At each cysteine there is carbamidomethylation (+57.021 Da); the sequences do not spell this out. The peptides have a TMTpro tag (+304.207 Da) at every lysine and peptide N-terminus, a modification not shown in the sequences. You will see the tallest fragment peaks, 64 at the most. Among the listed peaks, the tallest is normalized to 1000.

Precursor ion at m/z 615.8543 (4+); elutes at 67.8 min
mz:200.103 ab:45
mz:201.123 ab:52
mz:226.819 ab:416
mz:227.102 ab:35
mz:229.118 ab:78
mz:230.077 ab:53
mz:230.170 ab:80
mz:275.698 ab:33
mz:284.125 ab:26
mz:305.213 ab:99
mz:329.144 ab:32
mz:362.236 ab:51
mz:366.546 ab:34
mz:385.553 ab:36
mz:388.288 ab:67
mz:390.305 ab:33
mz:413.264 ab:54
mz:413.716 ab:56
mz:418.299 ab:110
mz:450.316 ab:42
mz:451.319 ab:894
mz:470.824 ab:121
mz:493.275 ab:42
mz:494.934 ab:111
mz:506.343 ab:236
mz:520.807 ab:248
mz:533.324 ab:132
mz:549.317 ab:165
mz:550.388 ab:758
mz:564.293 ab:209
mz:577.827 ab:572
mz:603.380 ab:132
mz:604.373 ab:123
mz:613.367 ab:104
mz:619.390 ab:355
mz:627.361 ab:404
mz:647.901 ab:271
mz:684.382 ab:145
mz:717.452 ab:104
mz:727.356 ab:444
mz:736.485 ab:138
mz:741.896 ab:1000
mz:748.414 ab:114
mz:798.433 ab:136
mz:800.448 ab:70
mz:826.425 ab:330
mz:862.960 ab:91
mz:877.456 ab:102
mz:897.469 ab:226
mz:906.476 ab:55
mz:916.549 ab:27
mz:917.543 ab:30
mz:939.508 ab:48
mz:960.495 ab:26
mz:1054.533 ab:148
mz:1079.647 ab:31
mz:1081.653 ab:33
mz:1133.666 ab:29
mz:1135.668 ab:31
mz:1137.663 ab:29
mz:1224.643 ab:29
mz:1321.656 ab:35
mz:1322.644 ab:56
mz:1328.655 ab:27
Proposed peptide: GMDKGGVNDLESVVK, probability 99%
Molecular formula: C88[13C]21H185N21[15N]6O33S | Theoretical neutral mass: 2459.3875 Da | Mass error: +0.2 ppm | Cleavages seen: 13 of 14 | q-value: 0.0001 | Measured neutral mass: 2459.388 Da
Annotation: y1 = 451.32 | y2 = 550.39 | y2^2+ = 275.70 | y4 = 736.49 | b1 = 362.24 | b2 = 493.28 | b4^2+ = 520.81 | b5^2+ = 549.32 | b6^2+ = 577.83 | b7^2+ = 627.36 | b8^2+ = 684.38 | b9^2+ = 741.90 | b10^2+ = 798.43 | b11^2+ = 862.96 | b12^2+ = 906.48 | b12-H2O^2+ = 897.47 | internal-DL-CO = 201.12 | internal-DL = 229.12 | internal-ND = 230.08 | internal-VND = 329.14 | whole tag = 305.21

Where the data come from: The peptides come from proteins digested with trypsin. The data come from Orbitrap Fusion Lumos.